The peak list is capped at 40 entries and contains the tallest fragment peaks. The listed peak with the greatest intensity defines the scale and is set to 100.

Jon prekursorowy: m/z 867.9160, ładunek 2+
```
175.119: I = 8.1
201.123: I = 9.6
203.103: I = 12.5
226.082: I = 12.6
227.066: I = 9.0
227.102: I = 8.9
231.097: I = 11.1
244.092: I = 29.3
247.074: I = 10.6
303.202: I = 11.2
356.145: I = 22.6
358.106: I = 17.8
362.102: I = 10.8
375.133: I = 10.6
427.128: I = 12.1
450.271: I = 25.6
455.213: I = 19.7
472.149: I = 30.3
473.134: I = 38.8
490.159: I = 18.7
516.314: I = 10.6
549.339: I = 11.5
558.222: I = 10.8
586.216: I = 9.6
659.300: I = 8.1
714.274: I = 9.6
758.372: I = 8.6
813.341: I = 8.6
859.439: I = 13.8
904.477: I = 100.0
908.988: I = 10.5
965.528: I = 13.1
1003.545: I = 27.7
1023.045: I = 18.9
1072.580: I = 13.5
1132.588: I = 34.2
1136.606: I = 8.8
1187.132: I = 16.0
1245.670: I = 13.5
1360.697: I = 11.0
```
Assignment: QDMDIEVPEEVFGVK
Est. probability: 0.99
Modified residues: none | Calculated mass: 1733.8182 Da | Precursor error: -0.4 ppm | Backbone bonds with an ion: 9 of 14 | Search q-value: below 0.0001 | Protein match: Na(+)-translocating NADH-quinone reductase subunit F (nqrF, Q5LLL7) | Protein positions: 115-129 | Protein's organism: Ruegeria pomeroyi | Neutral mass: 1733.817 Da | Residues whose order the peaks leave open: Q1-D2, P8-E10, G13-K15
Fragment annotation: [(303.202, "y3"), (450.271, "y4"), (549.339, "y5"), (904.477, "y8"), (1003.545, "y9"), (1132.588, "y10"), (1245.670, "y11"), (1360.697, "y12"), (244.092, "b2"), (375.133, "b3"), (490.159, "b4"), (226.082, "b2-H2O"), (227.066, "b2-NH3"), (358.106, "b3-NH3"), (472.149, "b4-H2O"), (473.134, "b4-NH3"), (586.216, "b5-NH3"), (714.274, "b6-H2O"), (813.341, "b7-H2O"), (227.102, "internal PE"), (247.074, "internal DM"), (356.145, "internal PEE"), (362.102, "internal DMD"), (455.213, "internal EVPE"), (659.300, "internal PEEVFG")]

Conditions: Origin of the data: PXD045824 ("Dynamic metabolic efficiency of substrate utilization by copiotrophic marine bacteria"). Species listed for the study: Alteromonas macleodii and Ruegeria pomeroyi DSS-3. Digestion: trypsin. Acquisition instrument: Orbitrap Fusion.